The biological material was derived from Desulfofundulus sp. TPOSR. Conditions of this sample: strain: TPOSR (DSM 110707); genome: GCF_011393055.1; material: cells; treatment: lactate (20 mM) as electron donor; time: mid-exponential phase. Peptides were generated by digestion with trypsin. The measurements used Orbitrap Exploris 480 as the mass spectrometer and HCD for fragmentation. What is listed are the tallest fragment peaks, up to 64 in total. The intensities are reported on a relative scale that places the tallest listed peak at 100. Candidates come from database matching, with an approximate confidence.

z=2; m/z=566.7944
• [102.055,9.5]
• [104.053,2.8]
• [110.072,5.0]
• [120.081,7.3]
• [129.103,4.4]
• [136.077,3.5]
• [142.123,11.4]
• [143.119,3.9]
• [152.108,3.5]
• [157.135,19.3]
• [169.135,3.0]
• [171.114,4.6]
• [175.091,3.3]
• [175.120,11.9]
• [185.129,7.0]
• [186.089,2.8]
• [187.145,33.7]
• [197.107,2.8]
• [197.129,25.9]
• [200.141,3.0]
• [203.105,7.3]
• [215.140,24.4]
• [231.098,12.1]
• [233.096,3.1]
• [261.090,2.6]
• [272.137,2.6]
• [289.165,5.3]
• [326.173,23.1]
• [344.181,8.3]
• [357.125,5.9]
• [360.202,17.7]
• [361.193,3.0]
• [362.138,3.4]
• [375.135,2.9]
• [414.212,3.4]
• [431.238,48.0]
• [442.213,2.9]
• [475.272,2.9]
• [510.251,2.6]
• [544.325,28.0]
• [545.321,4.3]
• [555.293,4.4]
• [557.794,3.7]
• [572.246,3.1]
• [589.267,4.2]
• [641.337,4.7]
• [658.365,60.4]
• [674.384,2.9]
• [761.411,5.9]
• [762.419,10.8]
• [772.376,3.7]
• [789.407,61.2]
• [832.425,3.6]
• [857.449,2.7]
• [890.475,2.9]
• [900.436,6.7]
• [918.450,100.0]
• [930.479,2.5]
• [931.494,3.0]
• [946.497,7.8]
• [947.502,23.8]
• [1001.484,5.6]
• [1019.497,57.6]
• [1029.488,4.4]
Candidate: ITEMNLAANR
Reliability: 99%
Runners-up: none
Mods: none; Formula: C46H81N15O16S; Intensity explained: 81%; Bond coverage: 9 of 9; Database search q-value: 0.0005; Precursor neutral mass: 1131.574 Da; Residues the ladder does not order: none
Identified fragments: 102.055 (imm(E)), 104.053 (imm(M)), 157.135 (internal LA-CO), 175.120 (y1), 185.129 (internal LA), 186.089 (internal AN), 187.145 (a2), 197.129 (b2-H2O), 203.105 (internal TE-CO), 215.140 (b2), 231.098 (internal TE), 233.096 (internal EM-CO), 261.090 (internal EM), 272.137 (y2-NH3), 289.165 (y2), 326.173 (b3-H2O), 344.181 (b3), 357.125 (internal EMN-H2O), 360.202 (y3), 362.138 (internal TEM), 375.135 (internal EMN), 414.212 (y4-NH3), 431.238 (y4), 510.251 (y9++), 544.325 (y5), 557.794 (prec-H2O++), 572.246 (b5-NH3), 589.267 (b5), 641.337 (y6-NH3), 658.365 (y6), 772.376 (y7-NH3), 789.407 (y7), 900.436 (y8-H2O), 918.450 (y8), 1001.484 (y9-H2O), 1019.497 (y9)